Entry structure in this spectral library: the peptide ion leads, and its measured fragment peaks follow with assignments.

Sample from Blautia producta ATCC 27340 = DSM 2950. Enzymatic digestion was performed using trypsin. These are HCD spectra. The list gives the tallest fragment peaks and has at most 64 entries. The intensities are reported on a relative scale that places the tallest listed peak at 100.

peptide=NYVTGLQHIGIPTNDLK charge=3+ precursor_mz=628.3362
101.071 -> 5 "immonium Q"
102.055 -> 18
110.071 -> 5 "immonium H"
116.070 -> 8
120.065 -> 8
120.080 -> 13
129.102 -> 17 "y1-H2O"
130.049 -> 12
130.086 -> 7 "y1-NH3"
133.060 -> 9
136.075 -> 39 "immonium Y"
146.059 -> 7
147.076 -> 9
147.112 -> 12 "y1"
148.060 -> 8
173.127 -> 22
175.119 -> 5
185.164 -> 8
186.123 -> 10
199.070 -> 7
201.123 -> 34
213.086 -> 18
215.138 -> 5
217.081 -> 8
217.117 -> 7
229.118 -> 7
230.112 -> 100
231.096 -> 7
233.091 -> 11
243.133 -> 7
244.128 -> 10
250.117 -> 49 "a2"
259.092 -> 6
260.195 -> 11 "y2"
278.112 -> 12 "b2"
283.141 -> 5
284.123 -> 7
314.170 -> 8
330.164 -> 31
377.180 -> 8 "b3"
397.207 -> 5
428.177 -> 7 "internal PTND"
432.218 -> 5
530.280 -> 20
533.265 -> 7
597.252 -> 9
646.348 -> 8
687.364 -> 35 "y6"
718.266 -> 5
750.421 -> 5
753.917 -> 18 "y14++"
761.372 -> 7
777.383 -> 7
803.449 -> 11 "y15++"
809.404 -> 7
820.456 -> 7
831.347 -> 5
857.467 -> 23 "y8"
924.429 -> 8
930.416 -> 8
970.548 -> 10 "y9"
1011.462 -> 5
1046.532 -> 12
1107.608 -> 5 "y10"
Conf.: almost certain, 99%

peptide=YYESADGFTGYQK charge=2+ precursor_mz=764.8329
101.070 -> 4 "immonium Q"
102.054 -> 7 "immonium E"
110.071 -> 8
119.048 -> 5
120.080 -> 4 "immonium F"
129.101 -> 17 "y1-H2O"
130.049 -> 13
130.085 -> 6 "y1-NH3"
133.060 -> 4
136.074 -> 100 "immonium Y"
141.101 -> 8
147.075 -> 9
147.112 -> 9 "y1"
169.095 -> 7
171.075 -> 5
173.127 -> 9
175.117 -> 6
199.069 -> 4
201.122 -> 19
213.084 -> 4
217.117 -> 14
229.116 -> 7
230.112 -> 12
231.094 -> 5
240.132 -> 6
244.090 -> 5 "internal ADG"
244.128 -> 7
245.074 -> 6
257.158 -> 4 "y2-H2O"
258.142 -> 8 "y2-NH3"
262.101 -> 4
265.116 -> 6 "internal YE-CO"
275.169 -> 8 "y2"
292.126 -> 5 "internal YQ"
293.110 -> 6 "internal YE"
299.136 -> 87 "a2"
299.170 -> 6
301.185 -> 23
314.169 -> 16
327.130 -> 24 "b2"
327.163 -> 4
329.179 -> 5
380.190 -> 6
381.187 -> 4
389.244 -> 7
456.172 -> 6 "b3"
495.250 -> 13 "y4"
596.298 -> 17 "y5"
715.340 -> 5
768.401 -> 4
781.319 -> 5
800.386 -> 24 "y7"
915.409 -> 21 "y8"
930.554 -> 4
986.450 -> 12 "y9"
987.439 -> 5
1048.427 -> 5
1055.465 -> 4 "y10-H2O"
1057.594 -> 4
1073.478 -> 32 "y10"
1129.618 -> 5
1184.520 -> 12 "y11-H2O"
1185.500 -> 8 "y11-NH3"
1202.521 -> 36 "y11"
Conf.: almost certain, 99%

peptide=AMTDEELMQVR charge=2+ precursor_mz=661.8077
102.054 -> 5 "immonium E"
104.052 -> 14 "immonium M"
124.504 -> 5
127.086 -> 71
129.065 -> 3
129.101 -> 5
130.049 -> 4
136.075 -> 9
147.111 -> 4
155.080 -> 3
158.091 -> 3 "y1-NH3"
165.067 -> 4
171.074 -> 5
175.089 -> 68 "a2"
175.117 -> 25 "y1"
189.085 -> 6 "internal TD-CO"
199.070 -> 5 "internal TD-H2O"
201.122 -> 3
203.083 -> 35 "b2"
213.158 -> 7
217.080 -> 21 "internal TD"
226.116 -> 3
229.117 -> 3
230.112 -> 4
233.093 -> 4 "internal MT"
245.075 -> 7 "internal DE"
259.089 -> 3 "internal EE"
260.104 -> 3 "internal MQ"
262.138 -> 5
274.186 -> 15 "y2"
304.129 -> 6 "b3"
328.110 -> 7 "internal TDE-H2O"
346.120 -> 10 "internal TDE"
374.116 -> 5 "internal DEE"
385.216 -> 5 "y3-NH3"
401.144 -> 4 "b4-H2O"
402.243 -> 27 "y3"
417.160 -> 3
457.153 -> 4
473.760 -> 4
475.163 -> 6 "internal TDEE"
530.187 -> 3 "b5-H2O"
533.282 -> 51 "y4"
601.283 -> 6
617.277 -> 4 "y10-H2O++"
646.366 -> 58 "y5"
659.225 -> 3 "b6-H2O"
729.388 -> 3
775.407 -> 57 "y6"
844.409 -> 3
886.436 -> 10 "y7-H2O"
904.449 -> 58 "y7"
916.385 -> 3
946.521 -> 9
947.509 -> 5
1001.463 -> 4 "y8-H2O"
1002.450 -> 3 "y8-NH3"
1019.474 -> 61 "y8"
1102.516 -> 7 "y9-H2O"
1103.501 -> 5 "y9-NH3"
1120.522 -> 100 "y9"
1130.513 -> 6
1156.463 -> 3
1251.546 -> 3
Conf.: almost certain, 99%